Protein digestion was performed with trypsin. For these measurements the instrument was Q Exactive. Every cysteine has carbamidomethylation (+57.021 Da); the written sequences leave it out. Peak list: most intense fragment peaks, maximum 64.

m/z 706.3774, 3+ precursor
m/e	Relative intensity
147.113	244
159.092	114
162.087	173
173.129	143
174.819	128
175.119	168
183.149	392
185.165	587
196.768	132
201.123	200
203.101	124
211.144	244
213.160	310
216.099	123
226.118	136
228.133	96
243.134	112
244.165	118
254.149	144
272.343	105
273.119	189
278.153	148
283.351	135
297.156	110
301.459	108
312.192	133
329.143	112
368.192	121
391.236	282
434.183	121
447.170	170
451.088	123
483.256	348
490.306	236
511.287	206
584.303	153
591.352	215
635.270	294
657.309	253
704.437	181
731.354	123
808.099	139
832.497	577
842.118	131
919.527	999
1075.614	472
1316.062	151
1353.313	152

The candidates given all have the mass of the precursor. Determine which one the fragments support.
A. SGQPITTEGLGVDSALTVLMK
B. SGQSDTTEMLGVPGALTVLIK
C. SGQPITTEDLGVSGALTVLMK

Candidate C. Matched ions (b and y): 9 for A, 2 for B and 12 for C.

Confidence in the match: confident, 99%
Interpreted peaks: y1+ at 147.11, int(SGA) at 216.10, b3+ at 273.12, y2+ at 278.15, int(PIT) at 312.19, y3+ at 391.24, int(TTED) at 447.17, b5+ at 483.26, y4+ at 490.31, b6+ at 584.30, y5+ at 591.35, int(PITTED) at 657.31, y6+ at 704.44, y8+ at 832.50, y9+ at 919.53, y11+ at 1075.61